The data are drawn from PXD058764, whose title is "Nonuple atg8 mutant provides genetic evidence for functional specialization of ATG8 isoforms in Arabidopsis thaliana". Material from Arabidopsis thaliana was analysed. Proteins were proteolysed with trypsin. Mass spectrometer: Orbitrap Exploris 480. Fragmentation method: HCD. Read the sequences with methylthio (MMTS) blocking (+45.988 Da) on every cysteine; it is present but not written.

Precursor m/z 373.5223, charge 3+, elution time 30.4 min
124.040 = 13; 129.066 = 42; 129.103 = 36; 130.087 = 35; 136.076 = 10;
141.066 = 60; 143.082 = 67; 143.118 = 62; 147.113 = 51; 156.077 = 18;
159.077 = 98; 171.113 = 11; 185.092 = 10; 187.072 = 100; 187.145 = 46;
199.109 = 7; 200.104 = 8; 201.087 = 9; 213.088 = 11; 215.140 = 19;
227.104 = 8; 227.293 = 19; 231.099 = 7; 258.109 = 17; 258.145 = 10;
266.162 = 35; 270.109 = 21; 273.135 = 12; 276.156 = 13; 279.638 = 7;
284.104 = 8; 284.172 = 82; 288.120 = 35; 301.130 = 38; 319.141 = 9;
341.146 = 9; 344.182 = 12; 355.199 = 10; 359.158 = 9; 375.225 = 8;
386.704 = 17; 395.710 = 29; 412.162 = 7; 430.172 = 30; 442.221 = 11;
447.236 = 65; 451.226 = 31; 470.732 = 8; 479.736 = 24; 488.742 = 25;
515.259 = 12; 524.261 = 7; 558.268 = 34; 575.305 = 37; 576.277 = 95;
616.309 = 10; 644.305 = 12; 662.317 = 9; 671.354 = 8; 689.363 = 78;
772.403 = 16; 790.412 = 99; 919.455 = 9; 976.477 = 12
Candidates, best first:
1) AAGETLEYHK (0.99)
Mods: none
Molecular formula: C49H75N13O17
Precursor error: +4.2 ppm
Matched intensity: 79%
Bonds covered: 9 of 9
Stretches of unproven order: none
Annotated peaks: 187.072 is internal GE, 790.412 is y6, 159.077 is internal GE-CO, 576.277 is y4, 284.172 is y2, 689.363 is y5, 143.082 is b2, 447.236 is y3, 147.113 is y1, 187.145 is internal TL-CO, 129.066 is internal AG, 301.130 is internal YH, 129.103 is y1-H2O, 130.087 is y1-NH3, 288.120 is internal GET, 266.162 is y2-H2O, 558.268 is y4-H2O, 451.226 is y7-H2O(2+), 430.172 is internal EYH, 395.710 is y6(2+), 488.742 is y8(2+), 479.736 is y8-H2O(2+), 270.109 is internal GET-H2O, 215.140 is internal TL, 258.109 is internal AGE, 386.704 is y6-H2O(2+), 772.403 is y6-H2O, 515.259 is y9-H2O(2+), 976.477 is y8, 344.182 is internal ETL, 273.135 is internal YH-CO, 213.088 is internal ET-H2O, 136.076 is imm. Y, 359.158 is internal AGET, 919.455 is y7, 671.354 is y5-H2O, 200.104 is b3, 279.638 is y4-H2O(2+), 412.162 is internal EYH-H2O, 524.261 is y9(2+), 231.099 is internal ET